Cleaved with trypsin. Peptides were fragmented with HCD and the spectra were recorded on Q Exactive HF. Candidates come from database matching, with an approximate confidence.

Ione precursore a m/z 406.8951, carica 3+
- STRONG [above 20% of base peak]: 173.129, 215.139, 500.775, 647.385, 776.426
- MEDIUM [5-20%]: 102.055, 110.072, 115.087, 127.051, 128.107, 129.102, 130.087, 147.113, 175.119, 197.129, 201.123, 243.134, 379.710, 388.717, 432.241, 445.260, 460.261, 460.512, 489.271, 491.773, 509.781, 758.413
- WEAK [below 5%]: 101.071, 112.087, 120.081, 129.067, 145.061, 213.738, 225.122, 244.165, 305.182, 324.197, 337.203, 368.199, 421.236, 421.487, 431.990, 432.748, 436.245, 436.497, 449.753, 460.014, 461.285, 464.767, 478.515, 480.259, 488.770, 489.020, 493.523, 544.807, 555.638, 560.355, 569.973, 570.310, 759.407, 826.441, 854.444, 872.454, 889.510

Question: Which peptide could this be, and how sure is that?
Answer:
- SIELESVRGTK (99%)

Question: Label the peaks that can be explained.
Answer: 147.11 y1 | 305.18 y3 | 461.29 y4 | 560.36 y5 | 647.39 y6 | 324.20 y6++ | 776.43 y7 | 388.72 y7++ | 889.51 y8 | 445.26 y8++ | 509.78 y9++ | 201.12 b2 | 129.10 y1-H2O | 130.09 y1-NH3 | 758.41 y7-H2O | 759.41 y7-NH3 | 379.71 y7-H2O++ | 500.78 y9-H2O++ | 173.13 a2 | 215.14 internal IE-CO | 225.12 internal IE-H2O | 243.13 internal IE | 102.06 imm E | 112.09 imm R-NH3